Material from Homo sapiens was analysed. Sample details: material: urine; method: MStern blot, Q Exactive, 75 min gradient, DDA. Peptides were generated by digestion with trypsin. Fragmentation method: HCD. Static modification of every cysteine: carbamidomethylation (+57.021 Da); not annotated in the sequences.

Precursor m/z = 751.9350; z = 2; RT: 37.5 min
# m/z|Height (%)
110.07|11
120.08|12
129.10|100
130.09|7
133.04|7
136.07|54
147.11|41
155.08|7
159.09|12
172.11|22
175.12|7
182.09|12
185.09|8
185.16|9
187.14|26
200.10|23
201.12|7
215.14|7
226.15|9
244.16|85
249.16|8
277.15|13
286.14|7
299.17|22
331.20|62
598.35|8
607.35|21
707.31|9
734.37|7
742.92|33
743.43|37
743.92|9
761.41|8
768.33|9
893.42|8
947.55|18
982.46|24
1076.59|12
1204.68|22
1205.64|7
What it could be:
  QAVKELQVYISPK (99%)
Mods: none
Molecular formula: C69H115N17O20
Peak labels: y(1)-H2O = 129.10; y(1)-NH3 = 130.09; immonium Y = 136.07; y(1) = 147.11; a(2) = 172.11; b(2)-H2O = 182.09; internal SP = 185.09; b(2) = 200.10; internal IS = 201.12; y(2)-H2O = 226.15; y(2) = 244.16; internal YI-CO = 249.16; internal YI = 277.15; b(3) = 299.17; y(3) = 331.20; y(5) = 607.35; precursor-H2O^2 = 742.92; precursor-H2O^2+i = 743.43; y(8) = 947.55; y(9) = 1076.59; y(10) = 1204.68